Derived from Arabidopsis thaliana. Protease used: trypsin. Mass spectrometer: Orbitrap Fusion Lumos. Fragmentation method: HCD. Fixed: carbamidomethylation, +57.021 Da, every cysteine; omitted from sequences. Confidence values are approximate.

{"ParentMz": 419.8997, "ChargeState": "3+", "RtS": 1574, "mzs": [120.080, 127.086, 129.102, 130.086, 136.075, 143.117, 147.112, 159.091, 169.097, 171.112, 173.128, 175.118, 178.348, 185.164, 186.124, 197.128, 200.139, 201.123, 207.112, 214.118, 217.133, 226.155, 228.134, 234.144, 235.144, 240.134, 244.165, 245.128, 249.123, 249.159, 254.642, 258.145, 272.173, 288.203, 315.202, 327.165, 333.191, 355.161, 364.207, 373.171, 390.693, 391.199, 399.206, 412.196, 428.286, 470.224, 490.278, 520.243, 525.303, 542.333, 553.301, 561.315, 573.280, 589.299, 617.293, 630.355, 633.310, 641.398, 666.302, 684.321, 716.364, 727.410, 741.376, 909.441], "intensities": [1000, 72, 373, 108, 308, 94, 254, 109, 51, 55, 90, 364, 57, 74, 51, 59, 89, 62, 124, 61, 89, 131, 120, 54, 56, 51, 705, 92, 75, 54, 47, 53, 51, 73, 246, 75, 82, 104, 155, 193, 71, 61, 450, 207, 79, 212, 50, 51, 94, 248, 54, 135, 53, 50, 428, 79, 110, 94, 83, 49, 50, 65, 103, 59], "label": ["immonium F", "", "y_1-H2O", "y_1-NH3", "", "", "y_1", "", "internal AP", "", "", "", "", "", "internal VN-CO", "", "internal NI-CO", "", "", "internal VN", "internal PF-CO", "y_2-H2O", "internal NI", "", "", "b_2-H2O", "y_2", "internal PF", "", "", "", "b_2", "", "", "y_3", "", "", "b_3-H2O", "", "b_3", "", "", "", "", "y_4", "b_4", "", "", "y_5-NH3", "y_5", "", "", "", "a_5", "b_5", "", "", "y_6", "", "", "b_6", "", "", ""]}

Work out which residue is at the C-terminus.
Residue: lysine (K).

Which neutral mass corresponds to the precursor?
With 1.00728 as the proton mass, (m/z − 1.00728) × 3 = 1256.677 Da.

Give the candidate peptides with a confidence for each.
KEDPFVNIAPK, confident

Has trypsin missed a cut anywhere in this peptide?
Yes, 1; the enzyme did not cut after K1.

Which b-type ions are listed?
b2, b3, b4, b5 and b6.

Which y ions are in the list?
y1, y2, y3, y4, y5 and y6.